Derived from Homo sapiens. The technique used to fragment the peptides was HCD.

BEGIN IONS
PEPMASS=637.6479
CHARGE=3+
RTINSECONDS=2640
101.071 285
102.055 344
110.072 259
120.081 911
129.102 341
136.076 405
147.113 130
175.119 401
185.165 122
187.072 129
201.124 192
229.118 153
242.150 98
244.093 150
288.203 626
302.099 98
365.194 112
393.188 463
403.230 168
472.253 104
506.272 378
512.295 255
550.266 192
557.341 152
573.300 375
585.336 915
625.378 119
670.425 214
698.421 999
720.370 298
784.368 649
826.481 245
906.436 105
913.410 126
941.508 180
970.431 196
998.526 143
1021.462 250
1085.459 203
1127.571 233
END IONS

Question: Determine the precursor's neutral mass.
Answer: 1909.922 Da, calculated as (m/z − 1.00728) × 3.

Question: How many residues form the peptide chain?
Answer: Number of residues: 16.

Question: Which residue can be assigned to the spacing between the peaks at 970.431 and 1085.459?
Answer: For a gap of 115.028, the match is aspartate (D), with residue mass 115.027.

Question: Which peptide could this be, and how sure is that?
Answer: IRDSLLQDGEFSM[Oxidation]DLR (99%)

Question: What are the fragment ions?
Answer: 175.119 y1, 288.203 y2, 403.230 y3, 550.266 y4, 784.368 y6, 913.410 y7, 970.431 y8, 1085.459 y9, 472.253 b4, 585.336 b5, 698.421 b6, 826.481 b7, 941.508 b8, 998.526 b9, 1127.571 b10, 573.300 y5-CH4SO, 720.370 y6-CH4SO, 906.436 y8-CH4SO, 1021.462 y9-CH4SO, 557.341 a5, 670.425 a6, 187.072 int GE, 201.124 int SL, 229.118 int DL, 242.150 int LQ, 244.093 int QD, 302.099 int DGE, 101.071 imm Q, 102.055 imm E, 120.081 imm F

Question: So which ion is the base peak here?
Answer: For m/z 698.421, the assignment is b6: the first 6 residues (IRDSLL), charge 1+.

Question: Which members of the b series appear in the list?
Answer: b4, b5, b6, b7, b8, b9 and b10.

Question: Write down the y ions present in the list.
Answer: y1, y2, y3, y4, y6, y7, y8 and y9.